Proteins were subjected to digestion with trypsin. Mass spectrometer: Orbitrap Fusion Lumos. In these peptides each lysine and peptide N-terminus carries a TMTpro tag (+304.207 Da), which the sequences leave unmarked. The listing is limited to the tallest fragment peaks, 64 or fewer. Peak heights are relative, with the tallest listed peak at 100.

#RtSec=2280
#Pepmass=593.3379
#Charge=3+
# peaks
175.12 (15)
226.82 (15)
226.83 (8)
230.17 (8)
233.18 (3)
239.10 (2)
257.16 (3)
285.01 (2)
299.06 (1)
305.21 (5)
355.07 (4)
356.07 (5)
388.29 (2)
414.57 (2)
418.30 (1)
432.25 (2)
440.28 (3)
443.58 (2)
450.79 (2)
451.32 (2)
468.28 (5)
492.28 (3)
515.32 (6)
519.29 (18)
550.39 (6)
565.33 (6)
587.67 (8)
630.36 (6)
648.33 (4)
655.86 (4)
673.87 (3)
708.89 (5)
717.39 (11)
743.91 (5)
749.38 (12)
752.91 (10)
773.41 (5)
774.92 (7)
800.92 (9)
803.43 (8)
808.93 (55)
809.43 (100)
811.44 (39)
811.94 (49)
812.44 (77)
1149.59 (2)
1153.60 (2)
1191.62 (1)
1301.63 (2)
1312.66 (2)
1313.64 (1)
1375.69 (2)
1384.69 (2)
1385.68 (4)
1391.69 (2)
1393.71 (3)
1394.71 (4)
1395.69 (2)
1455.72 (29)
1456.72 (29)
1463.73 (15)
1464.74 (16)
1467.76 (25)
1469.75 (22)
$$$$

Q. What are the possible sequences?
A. YKETESSAVR, 99%

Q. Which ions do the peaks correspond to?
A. 519.29 -> y5+; 175.12 -> y1+; 749.38 -> y7+; 717.39 -> b7++; 752.91 -> b8++; 587.67 -> parent-NH3+++; 630.36 -> b5++; 515.32 -> b3++; 305.21 -> tag ion; 708.89 -> b7-NH3++; 468.28 -> b1+; 743.91 -> b8-H2O++; 655.86 -> y9++; 648.33 -> y6+; 257.16 -> y2-NH3+; 673.87 -> b6++; 440.28 -> a1+; 432.25 -> y4+; 450.79 -> b2++

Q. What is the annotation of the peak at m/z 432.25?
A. The peak at m/z 432.25 is assigned to y4+, which represents the last 4 residues (SAVR), charge 1+.